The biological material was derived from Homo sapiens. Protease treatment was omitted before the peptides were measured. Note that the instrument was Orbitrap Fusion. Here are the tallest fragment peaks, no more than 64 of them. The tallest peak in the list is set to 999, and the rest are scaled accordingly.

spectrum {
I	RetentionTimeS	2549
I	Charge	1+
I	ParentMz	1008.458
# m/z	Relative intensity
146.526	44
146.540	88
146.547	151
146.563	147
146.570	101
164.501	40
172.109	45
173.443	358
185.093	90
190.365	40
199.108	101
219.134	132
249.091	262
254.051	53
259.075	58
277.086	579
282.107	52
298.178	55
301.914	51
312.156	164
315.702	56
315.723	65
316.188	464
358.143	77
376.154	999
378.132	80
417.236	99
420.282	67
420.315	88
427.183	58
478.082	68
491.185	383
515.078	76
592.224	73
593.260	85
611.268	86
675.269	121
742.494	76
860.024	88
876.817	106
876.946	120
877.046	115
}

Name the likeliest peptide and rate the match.
1) M[Oxidation]EVDTTPTV - 99%

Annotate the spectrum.
219.13 y2, 316.19 y3, 417.24 y4, 277.09 b2, 376.15 b3, 491.19 b4, 592.22 b5, 298.18 y3-H2O, 312.16 b3-CH4SO, 427.18 b4-CH4SO, 675.27 b6-H2O, 249.09 a2, 199.11 int. TP